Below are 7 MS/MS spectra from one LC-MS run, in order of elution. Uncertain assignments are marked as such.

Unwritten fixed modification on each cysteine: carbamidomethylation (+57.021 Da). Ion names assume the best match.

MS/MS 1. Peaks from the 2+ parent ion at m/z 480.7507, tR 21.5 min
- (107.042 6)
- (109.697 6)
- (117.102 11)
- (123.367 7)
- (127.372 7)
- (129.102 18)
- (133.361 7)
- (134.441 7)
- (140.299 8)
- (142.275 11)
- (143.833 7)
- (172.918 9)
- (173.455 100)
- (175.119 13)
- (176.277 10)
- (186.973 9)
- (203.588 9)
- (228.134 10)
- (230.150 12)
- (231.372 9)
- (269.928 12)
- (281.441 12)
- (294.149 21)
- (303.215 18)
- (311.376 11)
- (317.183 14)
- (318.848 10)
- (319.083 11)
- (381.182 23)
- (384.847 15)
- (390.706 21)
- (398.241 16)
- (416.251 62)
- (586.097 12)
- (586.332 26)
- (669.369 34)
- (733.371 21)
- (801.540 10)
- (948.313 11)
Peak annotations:
175.119: y1 +R
303.215: y2 +K
586.332: y5 +GPE
733.371: y6 +M(ox)
228.134: b2 +VQ
669.369: y6-64
Potential peptides:
#1 VQM(ox)GPEKR - low, 60%
#2 VQM(ox)GPERK - very low, 5%
Another sequence also explains some of the peaks.

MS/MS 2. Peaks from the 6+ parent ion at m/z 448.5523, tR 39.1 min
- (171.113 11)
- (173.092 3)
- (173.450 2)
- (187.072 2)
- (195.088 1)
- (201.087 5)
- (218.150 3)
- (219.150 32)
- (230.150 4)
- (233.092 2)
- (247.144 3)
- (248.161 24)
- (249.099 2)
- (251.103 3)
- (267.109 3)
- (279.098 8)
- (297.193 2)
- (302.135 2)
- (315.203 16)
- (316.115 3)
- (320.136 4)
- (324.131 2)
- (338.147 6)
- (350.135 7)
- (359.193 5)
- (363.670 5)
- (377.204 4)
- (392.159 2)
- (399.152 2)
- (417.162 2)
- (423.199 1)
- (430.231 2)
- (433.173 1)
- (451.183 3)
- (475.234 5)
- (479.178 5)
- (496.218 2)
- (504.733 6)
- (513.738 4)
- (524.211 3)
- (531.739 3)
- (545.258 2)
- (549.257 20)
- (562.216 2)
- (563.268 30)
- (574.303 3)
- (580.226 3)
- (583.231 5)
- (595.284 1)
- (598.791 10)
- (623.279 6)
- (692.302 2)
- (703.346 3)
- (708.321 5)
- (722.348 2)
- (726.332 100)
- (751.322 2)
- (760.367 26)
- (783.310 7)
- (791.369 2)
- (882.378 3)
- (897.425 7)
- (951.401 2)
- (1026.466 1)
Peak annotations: nothing assigned
Potential peptides: not identified

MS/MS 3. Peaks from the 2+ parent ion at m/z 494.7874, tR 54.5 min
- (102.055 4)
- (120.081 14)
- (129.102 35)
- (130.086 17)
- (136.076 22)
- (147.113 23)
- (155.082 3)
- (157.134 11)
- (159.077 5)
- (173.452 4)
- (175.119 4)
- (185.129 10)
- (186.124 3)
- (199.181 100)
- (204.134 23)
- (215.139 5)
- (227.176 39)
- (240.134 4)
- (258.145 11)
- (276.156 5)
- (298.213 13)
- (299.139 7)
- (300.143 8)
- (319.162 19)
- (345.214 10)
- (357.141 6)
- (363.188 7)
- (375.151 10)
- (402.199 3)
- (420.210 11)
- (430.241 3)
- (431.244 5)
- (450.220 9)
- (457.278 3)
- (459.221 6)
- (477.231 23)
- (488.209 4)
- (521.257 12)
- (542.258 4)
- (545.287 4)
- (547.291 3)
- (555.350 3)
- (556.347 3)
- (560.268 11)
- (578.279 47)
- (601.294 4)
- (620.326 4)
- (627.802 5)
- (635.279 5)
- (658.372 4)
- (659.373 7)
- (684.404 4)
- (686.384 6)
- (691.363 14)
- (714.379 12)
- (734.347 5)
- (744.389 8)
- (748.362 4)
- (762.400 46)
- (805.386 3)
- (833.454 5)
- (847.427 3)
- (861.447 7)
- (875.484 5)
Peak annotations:
147.113: y1 +K
691.363: y6
762.400: y7 +A
875.484: y8 +L
227.176: b2 +IL
298.213: b3 +A
129.102: y1-18
130.086: y1-17
744.389: y7-18
199.181: a2
Potential peptides:
#1 ILADNITTK - medium, 65%
#2 LIETQKEK - very low, 10%
Another sequence also explains some of the peaks.
Probably co-isolated: IISRDEFVASSEK/3 at m/z 494.26, with y2 276.156, y3 363.188, y4 450.220, y5 521.257, y6 620.326, b6 714.379, b7 861.447

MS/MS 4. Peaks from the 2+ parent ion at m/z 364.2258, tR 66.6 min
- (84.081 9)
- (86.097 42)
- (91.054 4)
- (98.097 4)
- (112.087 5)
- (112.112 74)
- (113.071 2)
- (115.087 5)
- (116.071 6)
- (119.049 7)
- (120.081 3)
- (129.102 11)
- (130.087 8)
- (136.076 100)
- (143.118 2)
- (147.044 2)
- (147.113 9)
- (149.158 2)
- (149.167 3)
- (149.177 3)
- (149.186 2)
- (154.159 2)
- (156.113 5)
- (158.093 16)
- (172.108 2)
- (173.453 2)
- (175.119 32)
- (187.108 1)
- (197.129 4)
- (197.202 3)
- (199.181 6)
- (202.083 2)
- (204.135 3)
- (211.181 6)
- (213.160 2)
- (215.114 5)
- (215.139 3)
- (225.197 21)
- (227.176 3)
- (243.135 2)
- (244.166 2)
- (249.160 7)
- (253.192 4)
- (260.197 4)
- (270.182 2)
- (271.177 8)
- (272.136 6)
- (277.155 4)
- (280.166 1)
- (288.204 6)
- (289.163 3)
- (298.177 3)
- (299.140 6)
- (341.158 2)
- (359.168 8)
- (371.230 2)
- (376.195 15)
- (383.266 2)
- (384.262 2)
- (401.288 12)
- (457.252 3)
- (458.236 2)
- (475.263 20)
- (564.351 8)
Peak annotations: nothing assigned
Potential peptides: unknown

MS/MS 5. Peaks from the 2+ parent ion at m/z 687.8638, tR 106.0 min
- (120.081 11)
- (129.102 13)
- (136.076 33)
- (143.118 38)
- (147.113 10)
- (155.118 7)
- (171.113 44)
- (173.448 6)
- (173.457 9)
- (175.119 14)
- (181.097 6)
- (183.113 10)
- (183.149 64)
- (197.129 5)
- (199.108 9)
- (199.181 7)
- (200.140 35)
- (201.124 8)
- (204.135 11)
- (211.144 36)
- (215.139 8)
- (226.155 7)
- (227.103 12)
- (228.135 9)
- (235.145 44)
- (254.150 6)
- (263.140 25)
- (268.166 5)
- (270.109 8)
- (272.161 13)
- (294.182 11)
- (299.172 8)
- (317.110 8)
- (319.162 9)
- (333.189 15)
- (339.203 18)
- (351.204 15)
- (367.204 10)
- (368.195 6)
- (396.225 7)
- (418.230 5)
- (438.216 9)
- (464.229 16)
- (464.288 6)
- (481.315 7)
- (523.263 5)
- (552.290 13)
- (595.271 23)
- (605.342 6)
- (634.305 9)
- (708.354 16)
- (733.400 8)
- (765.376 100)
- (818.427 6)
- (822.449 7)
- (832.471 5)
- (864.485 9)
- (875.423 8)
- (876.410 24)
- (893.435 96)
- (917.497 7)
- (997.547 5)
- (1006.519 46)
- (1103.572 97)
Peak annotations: nothing assigned
Potential peptides: unidentified

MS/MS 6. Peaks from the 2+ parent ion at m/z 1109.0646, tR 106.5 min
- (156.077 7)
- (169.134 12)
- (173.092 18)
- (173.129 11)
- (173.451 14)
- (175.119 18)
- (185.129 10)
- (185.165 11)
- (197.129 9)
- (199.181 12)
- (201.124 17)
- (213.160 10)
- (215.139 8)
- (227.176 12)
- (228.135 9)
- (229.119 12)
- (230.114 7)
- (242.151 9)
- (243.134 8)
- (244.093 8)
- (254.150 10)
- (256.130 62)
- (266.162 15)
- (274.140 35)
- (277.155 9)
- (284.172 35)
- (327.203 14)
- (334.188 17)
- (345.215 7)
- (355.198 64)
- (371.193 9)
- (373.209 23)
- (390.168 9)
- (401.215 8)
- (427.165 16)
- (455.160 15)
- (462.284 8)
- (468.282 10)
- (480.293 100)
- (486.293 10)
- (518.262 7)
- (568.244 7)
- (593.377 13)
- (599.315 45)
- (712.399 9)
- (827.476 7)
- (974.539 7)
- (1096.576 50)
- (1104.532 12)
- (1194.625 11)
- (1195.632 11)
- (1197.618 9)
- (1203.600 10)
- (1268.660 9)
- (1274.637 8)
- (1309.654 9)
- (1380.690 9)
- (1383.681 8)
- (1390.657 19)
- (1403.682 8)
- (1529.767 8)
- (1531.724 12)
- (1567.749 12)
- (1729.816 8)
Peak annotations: nothing assigned
Potential peptides: unidentified

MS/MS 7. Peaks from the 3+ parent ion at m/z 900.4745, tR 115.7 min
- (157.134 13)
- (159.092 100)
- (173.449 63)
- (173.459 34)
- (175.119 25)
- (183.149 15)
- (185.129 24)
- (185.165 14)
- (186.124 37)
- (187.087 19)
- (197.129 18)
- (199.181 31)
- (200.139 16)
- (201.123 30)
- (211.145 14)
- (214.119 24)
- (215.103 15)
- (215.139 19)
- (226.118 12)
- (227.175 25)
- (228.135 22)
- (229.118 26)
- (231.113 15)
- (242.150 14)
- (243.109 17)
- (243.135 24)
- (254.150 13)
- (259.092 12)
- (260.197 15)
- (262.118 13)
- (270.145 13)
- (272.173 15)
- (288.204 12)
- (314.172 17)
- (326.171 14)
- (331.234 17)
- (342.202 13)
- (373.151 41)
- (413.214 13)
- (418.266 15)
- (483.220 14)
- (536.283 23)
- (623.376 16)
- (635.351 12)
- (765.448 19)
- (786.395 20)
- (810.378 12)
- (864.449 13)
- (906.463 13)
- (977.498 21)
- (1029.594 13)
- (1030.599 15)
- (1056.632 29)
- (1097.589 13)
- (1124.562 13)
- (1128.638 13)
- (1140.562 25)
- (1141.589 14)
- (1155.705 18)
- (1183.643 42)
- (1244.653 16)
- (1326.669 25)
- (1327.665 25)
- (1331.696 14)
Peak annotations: nothing assigned
Potential peptides: no reliable match

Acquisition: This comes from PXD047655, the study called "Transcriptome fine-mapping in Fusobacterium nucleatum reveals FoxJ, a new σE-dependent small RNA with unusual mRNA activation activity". Sample source (organism): Fusobacterium nucleatum subsp. nucleatum ATCC 23726. Experimental condition: strain: ATCC 23726; material: cells; genome: NZ_CP028109.1. The enzyme used for digestion was trypsin. Setup: Orbitrap Fusion, HCD.